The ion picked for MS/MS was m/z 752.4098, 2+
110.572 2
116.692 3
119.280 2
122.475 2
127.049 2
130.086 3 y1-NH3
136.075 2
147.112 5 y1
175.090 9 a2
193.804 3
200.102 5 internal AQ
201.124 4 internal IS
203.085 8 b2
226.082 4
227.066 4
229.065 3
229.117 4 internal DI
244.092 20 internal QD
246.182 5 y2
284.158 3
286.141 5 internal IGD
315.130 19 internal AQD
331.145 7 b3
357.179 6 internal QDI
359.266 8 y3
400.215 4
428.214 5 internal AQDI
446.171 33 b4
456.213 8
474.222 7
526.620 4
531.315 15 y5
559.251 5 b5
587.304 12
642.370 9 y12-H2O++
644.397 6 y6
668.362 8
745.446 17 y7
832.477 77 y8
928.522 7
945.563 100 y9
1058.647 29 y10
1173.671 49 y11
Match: MAQDIISTIGDLVK
Probability: 0.99
Precursor mass error: +2.4 ppm | Intensity explained: 85% | Bond coverage: 11 of 13 | Order taken from the database: M1-A2, G10-D11

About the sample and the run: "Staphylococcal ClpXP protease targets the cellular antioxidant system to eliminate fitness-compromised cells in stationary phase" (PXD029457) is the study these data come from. Sample organism: Staphylococcus aureus. 100 µg protein reduced (DTT), alkylated (iodoacetamide), trypsin digested, C18 cleaned; 500 ng on 50 cm PepMap C18 nanoLC, 155 min gradient; Orbitrap Fusion Lumos DDA, HCD, MS1 120k, MS2 30k. Protease: trypsin. The data come from Orbitrap Fusion Lumos.